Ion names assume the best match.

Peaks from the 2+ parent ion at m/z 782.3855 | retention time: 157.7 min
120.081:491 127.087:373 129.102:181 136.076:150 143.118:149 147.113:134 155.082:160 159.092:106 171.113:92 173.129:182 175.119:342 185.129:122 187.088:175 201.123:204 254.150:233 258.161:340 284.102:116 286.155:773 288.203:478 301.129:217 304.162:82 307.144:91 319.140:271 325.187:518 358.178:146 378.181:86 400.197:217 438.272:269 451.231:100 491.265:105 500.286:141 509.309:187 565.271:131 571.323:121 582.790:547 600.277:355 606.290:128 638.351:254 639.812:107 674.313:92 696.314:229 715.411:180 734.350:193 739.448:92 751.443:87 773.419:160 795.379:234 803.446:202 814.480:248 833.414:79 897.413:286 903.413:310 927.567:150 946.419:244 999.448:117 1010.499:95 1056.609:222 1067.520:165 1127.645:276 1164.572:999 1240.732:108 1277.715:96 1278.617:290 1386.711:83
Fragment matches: 1164.572 = y10, 286.155 = b2, 582.790 = y10++, 258.161 = a2, 1278.617 = y11, 897.413 = y7, 400.197 = b3, 734.350 = y6, 129.102 = y1-H2O, 1067.520 = y9, 136.076 = imm. Y, 147.113 = y1, 606.290 = y5, 639.812 = y11++, 159.092 = imm. W, 491.265 = y4, 1010.499 = y8, 674.313 = internal PGLYQD, 307.144 = y2, 378.181 = y3
Suggested sequence: VWNPGLYQDLAC[+57.0215]K
Posterior probability: 99%
Mods: carbamidomethylation on C12
Precursor error: +0.8 ppm
Intensity explained: 36%
Cleavages seen: 11 of 12
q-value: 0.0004
Neutral mass: 1562.756 Da
Order not fixed by the main ion series: V1-W2

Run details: The sample: organism: Synechococcus; treatment: cyanophage infection. The digest was prepared with trypsin. The fragmentation method was HCD, and the measurements were made on Q Exactive.